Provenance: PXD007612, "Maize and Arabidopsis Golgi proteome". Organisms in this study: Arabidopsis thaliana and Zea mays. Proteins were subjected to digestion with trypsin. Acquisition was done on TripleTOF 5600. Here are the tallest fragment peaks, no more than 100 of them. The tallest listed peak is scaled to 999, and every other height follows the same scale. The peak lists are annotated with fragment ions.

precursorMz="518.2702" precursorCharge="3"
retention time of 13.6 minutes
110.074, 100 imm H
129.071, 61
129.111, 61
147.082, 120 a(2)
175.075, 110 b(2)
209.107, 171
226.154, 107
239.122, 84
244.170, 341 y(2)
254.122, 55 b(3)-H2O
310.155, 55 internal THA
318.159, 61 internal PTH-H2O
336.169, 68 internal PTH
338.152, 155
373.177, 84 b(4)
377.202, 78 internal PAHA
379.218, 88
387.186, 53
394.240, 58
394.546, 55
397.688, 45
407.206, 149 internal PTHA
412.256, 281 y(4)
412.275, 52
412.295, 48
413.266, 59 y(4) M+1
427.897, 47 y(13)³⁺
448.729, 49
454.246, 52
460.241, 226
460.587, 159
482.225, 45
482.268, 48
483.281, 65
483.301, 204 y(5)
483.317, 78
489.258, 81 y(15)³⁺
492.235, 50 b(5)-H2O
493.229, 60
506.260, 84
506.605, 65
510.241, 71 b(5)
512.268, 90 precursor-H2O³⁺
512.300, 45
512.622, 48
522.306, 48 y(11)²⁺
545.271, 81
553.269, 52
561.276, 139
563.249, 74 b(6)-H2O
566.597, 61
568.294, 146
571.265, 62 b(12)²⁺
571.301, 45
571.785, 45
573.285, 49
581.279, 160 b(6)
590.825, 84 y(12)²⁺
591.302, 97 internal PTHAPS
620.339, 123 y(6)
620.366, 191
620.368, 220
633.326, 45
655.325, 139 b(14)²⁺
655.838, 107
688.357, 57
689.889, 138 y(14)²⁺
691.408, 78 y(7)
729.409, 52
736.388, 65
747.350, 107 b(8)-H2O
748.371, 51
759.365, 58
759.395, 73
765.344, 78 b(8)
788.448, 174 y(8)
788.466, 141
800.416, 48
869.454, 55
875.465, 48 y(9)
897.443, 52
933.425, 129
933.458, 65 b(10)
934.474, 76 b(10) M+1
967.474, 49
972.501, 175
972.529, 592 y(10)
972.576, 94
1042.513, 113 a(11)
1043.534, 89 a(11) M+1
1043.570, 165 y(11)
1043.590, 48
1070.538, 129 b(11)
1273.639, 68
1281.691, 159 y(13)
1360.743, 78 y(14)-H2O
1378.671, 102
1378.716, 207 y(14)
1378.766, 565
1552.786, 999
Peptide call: SSPTHAPSPAHAPAPK
Confidence: 99%
Monoisotopic mass: 1551.7794 Da
Precursor error: +6.0 ppm
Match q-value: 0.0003
Stretches of unproven order: P13-A14, P15-K16